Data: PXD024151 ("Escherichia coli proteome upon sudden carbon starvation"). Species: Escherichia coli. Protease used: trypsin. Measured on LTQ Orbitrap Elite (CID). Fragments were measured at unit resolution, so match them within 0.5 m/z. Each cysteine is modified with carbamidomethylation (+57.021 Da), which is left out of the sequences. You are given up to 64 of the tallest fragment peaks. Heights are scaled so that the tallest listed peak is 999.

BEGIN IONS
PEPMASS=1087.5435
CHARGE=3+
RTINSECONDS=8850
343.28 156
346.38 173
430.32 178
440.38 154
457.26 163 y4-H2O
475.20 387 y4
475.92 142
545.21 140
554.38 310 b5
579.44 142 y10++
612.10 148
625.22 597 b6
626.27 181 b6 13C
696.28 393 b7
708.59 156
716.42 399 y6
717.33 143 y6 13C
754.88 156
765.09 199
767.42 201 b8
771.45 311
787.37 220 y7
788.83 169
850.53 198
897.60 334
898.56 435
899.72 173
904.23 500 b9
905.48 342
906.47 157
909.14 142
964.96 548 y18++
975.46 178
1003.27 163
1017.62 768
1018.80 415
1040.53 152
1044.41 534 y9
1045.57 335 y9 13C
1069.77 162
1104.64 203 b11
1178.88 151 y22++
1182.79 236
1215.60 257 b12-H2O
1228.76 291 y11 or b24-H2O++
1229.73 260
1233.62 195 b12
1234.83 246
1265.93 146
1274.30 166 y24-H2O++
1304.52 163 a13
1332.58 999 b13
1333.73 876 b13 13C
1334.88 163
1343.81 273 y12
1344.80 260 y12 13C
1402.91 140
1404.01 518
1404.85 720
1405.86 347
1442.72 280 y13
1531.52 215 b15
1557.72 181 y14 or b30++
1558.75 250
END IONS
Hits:
1. [Gln->pyro-Glu]-QVIDDAAAHLSEVAQGDDVDAIEQAIKNVDK	high
Mods: cyclisation to pyroglutamate on the N-terminus; Formula: C138H222N38O53; Matched intensity: 52%; Bond coverage: 16 of 30; From protein: Chaperone protein HscA (hscA, P0A6Z2); Protein's organism: Escherichia coli; Precursor neutral mass: 3259.609 Da